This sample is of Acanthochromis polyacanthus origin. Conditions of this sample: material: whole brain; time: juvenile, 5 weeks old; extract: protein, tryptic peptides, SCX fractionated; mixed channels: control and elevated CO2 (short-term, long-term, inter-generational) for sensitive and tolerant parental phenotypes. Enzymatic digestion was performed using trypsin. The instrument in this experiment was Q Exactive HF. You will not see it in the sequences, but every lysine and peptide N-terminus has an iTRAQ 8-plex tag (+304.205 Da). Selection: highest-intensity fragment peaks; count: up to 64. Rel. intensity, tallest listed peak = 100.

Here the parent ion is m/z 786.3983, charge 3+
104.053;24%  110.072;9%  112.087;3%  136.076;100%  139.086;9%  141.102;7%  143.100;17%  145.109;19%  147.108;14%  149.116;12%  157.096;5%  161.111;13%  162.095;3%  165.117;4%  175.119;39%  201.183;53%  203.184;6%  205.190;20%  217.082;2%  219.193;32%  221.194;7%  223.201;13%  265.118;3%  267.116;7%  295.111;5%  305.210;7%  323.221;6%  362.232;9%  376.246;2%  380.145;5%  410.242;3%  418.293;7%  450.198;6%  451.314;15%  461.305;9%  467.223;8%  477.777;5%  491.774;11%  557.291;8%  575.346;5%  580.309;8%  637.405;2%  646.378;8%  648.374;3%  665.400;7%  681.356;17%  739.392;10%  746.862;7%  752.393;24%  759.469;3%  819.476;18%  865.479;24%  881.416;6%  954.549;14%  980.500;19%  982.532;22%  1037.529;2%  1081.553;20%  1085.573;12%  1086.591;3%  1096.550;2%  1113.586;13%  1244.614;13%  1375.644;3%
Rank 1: RGFPGYMYTDLATIYER
Confidence: 99%
Mass error: -4.1 ppm | Explained intensity: 56% | Backbone bonds with an ion: 12 of 16 | Precursor neutral mass: 2356.173 Da | Stretches of unproven order: R1-F3, P4-G5, Y15-E16
Fragment ions: 175.119: y1; 467.223: y3; 580.309: y4; 681.356: y5; 752.393: y6; 865.479: y7; 980.500: y8; 1081.553: y9; 1244.614: y10; 1375.644: y11; 665.400: b3; 819.476: b5; 410.242: b5^2; 982.532: b6; 491.774: b6^2; 1113.586: b7; 557.291: b7^2; 746.862: b10^2; 450.198: y3-NH3; 648.374: b3-NH3; 1096.550: b7-NH3; 637.405: a3; 954.549: a6; 217.082: int(TD); 265.118: int(YT); 267.116: int(YM-CO); 295.111: int(YM); 380.145: int(YTD); 104.053: immonium M; 112.087: immonium R-NH3; 136.076: immonium Y; 305.210: intact tag